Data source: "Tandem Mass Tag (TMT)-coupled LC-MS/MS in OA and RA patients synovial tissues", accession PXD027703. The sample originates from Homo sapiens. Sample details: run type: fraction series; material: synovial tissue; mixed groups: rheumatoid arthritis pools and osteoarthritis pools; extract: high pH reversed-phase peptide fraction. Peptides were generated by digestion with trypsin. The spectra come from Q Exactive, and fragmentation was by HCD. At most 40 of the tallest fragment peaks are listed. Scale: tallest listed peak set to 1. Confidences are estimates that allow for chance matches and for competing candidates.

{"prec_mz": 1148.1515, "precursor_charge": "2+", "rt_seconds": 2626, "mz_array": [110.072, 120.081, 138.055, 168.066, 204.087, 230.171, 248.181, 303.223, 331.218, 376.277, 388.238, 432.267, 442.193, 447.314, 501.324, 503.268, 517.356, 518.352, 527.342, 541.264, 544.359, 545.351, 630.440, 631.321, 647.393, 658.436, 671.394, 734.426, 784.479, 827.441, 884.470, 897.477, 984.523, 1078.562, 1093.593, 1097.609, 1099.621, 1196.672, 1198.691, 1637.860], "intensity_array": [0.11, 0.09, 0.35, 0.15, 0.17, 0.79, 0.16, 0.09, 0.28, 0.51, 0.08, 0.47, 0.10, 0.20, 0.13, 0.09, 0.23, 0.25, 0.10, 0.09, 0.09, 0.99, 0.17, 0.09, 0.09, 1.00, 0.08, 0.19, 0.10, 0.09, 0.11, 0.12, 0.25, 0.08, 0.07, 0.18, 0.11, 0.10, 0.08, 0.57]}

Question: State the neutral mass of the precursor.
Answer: (m/z − 1.00728) × 2 = 2294.288 Da.

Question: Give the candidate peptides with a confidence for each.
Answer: {"(+229.16)-TTLLPSGAEVLSYSEAAK(+229.16)": 0.99}

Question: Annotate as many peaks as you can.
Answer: 658.436 (b4); 545.351 (b3); 230.171 (whole tag); 1637.860 (y14); 376.277 (y1); 432.267 (b2); 331.218 (b1); 984.523 (y7); 518.352 (y3); 517.356 (a3); 447.314 (y2); 734.426 (y5); 1097.609 (y8); 630.440 (a4); 501.324 (y3-NH3); 1099.621 (b9); 442.193 (internal PSGAE); 527.342 (b3-H2O); 1196.672 (y9); 303.223 (a1); 647.393 (y4); 541.264 (internal PSGAEV); 1198.691 (b10)

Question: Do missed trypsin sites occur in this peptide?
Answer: Zero missed sites.

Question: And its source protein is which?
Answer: Metalloreductase STEAP4 (STEAP4, Q687X5), residues 55 to 72.